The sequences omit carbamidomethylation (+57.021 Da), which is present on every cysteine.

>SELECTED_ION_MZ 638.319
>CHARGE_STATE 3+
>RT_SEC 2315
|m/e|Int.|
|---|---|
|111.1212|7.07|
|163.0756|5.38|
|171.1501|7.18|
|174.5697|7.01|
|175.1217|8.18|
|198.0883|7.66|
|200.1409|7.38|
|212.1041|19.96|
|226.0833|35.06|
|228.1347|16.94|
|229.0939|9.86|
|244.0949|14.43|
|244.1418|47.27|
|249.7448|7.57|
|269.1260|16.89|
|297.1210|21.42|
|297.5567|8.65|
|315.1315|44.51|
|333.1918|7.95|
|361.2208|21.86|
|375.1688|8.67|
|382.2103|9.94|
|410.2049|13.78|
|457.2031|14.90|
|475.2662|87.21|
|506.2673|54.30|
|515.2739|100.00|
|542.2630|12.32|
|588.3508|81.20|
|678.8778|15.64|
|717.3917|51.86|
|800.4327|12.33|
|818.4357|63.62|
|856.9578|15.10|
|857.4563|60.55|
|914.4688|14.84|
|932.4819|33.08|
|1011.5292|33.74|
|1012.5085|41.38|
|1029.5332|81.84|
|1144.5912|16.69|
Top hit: ENALNNLDPNTELNVSR, probability 0.99
Formula: C78H129N25O31
Calculated mass: 1911.9286 Da
Matched intensity: 81%
Bond coverage: 11 of 16
From protein: Dystrobrevin alpha (DTNA, Q9Y4J8)
Protein's organism: Homo sapiens
Residues the ladder does not order: E1-N2, L4-N5, N6-D8, V15-S16
Peak assignments: 175.1217 -> y(1), 200.1409 -> int(LN-CO), 212.1041 -> int(PN), 226.0833 -> b(2)-H2O, 228.1347 -> int(LN), 229.0939 -> int(NN), 244.0949 -> b(2), 244.1418 -> y(2)-H2O, 297.1210 -> b(3)-H2O, 315.1315 -> b(3), 361.2208 -> y(3), 410.2049 -> b(4)-H2O, 475.2662 -> y(4), 506.2673 -> y(9)-H2O^2+, 515.2739 -> y(9)^2+, 542.2630 -> b(5), 588.3508 -> y(5), 717.3917 -> y(6), 800.4327 -> y(7)-H2O, 818.4357 -> y(7), 914.4688 -> y(8)-H2O, 932.4819 -> y(8), 1011.5292 -> y(9)-H2O, 1012.5085 -> y(9)-NH3, 1029.5332 -> y(9)

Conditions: The specimen is from Homo sapiens. The peptides come from proteins digested with trypsin. Precursor fragmentation: HCD.